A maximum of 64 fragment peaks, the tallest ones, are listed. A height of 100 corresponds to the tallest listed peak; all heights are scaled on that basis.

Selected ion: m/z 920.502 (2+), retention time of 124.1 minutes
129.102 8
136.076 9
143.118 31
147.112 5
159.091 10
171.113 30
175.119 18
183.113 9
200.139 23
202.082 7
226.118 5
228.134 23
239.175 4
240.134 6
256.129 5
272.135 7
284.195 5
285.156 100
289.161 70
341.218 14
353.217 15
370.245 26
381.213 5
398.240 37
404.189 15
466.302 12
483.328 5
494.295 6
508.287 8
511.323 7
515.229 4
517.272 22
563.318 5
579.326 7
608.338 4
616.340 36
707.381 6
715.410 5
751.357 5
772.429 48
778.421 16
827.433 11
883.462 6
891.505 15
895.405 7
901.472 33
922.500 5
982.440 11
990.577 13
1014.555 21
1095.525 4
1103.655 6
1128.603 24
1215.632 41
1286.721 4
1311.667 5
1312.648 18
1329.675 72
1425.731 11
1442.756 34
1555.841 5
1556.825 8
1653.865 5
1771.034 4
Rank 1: GINILNSNLEGVVLDNR
Confidence: 0.99
Modifications: none; Formula: C78H134N24O27; Theoretical neutral mass: 1838.9850 Da; Bond coverage: 15 of 16; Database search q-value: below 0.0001; Observed mass: 1838.989 Da; Residues the ladder does not order: G1-I2
Fragment ions:
m/z 175.119: y1
m/z 289.161: y2
m/z 404.189: y3
m/z 517.272: y4
m/z 616.340: y5
m/z 715.410: y6
m/z 772.429: y7
m/z 901.472: y8
m/z 1014.555: y9
m/z 1128.603: y10
m/z 1215.632: y11
m/z 1329.675: y12
m/z 1442.756: y13
m/z 1555.841: y14
m/z 778.421: y14++
m/z 171.113: b2
m/z 285.156: b3
m/z 398.240: b4
m/z 511.323: b5
m/z 272.135: y2-NH3
m/z 883.462: y8-H2O
m/z 1311.667: y12-H2O
m/z 1312.648: y12-NH3
m/z 1425.731: y13-NH3
m/z 381.213: b4-NH3
m/z 494.295: b5-NH3
m/z 608.338: b6-NH3
m/z 922.500: b9-NH3
m/z 143.118: a2
m/z 370.245: a4
m/z 483.328: a5
m/z 200.139: internal IN-CO
m/z 202.082: internal NS
m/z 228.134: internal IN
m/z 341.218: internal INI

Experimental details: Species: Dicentrarchus labrax. Digestion of the proteins employed trypsin. Data were collected on Q Exactive.